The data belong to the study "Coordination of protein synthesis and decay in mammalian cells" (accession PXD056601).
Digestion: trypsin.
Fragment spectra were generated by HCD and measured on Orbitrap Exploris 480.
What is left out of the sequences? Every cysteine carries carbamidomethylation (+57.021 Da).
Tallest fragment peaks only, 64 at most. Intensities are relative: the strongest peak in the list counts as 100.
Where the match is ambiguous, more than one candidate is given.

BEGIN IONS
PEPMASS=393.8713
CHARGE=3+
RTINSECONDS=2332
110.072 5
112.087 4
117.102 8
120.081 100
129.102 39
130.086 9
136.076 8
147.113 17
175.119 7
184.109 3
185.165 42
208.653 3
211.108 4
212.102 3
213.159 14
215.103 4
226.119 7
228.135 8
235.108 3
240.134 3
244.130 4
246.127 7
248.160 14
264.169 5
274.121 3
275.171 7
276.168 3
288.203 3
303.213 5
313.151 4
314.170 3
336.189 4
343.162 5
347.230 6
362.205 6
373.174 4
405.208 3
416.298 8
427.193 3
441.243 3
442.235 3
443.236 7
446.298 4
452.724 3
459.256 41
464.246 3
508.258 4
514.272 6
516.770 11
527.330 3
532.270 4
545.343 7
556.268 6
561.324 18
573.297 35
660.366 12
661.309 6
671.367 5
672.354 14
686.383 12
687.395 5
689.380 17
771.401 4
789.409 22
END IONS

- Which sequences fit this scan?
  {"FDKEDEIRK": "confident, 99%"}

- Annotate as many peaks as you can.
  - imm R-NH3, 112.087
- imm F, 120.081
- y1-H2O, 129.102
- y1-NH3, 130.086
- y1, 147.113
- y3(2+), 208.653
- a2, 235.108
- y4-H2O(2+), 264.169
- y2, 303.213
- int(DKE), 373.174
- y3, 416.298
- y7(2+), 459.256
- y8-NH3(2+), 508.258
- y8(2+), 516.770
- y4-H2O, 527.330
- y4, 545.343
- y5, 660.366
- y6-H2O, 771.401
- y6, 789.409
Further peaks fit a co-eluting peptide: VQDVVTK (2+), giving b2 228.135, y2 248.160, b3 343.162, y3 347.230, y4 446.298, y5 561.324, y6 689.380